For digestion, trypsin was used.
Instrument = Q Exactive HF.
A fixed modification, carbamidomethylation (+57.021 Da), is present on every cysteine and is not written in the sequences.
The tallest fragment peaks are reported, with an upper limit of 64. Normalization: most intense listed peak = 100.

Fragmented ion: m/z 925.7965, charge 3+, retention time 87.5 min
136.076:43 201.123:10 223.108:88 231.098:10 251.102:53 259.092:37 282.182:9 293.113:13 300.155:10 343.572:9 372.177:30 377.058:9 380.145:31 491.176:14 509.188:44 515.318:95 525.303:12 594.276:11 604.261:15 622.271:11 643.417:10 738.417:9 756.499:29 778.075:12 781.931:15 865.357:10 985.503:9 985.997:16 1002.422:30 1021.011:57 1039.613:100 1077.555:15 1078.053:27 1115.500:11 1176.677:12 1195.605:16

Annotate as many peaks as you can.
imm Y at 136.08 | y4-NH3^2 at 201.12 | a2 at 223.11 | int EE-CO at 231.10 | b2 at 251.10 | int EE at 259.09 | int PAL at 282.18 | int YE at 293.11 | int IAD at 300.16 | int EEL at 372.18 | b3 at 380.15 | b4-H2O at 491.18 | b4 at 509.19 | y5 at 515.32 | int PADLK at 525.30 | a5 at 594.28 | b5-H2O at 604.26 | b5 at 622.27 | y6 at 643.42 | y14^2 at 738.42 | y7 at 756.50 | y15^2 at 781.93 | y18^2 at 985.50 | y18^2 isotope at 986.00 | y19^2 at 1021.01 | y10 at 1039.61 | y20^2 at 1077.56 | y20^2 isotope at 1078.05 | y11 at 1176.68

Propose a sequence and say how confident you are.
SYEELIADYESGELHPADLKPALSK
Estimated probability: 99%

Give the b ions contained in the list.
b2, b3, b4 and b5.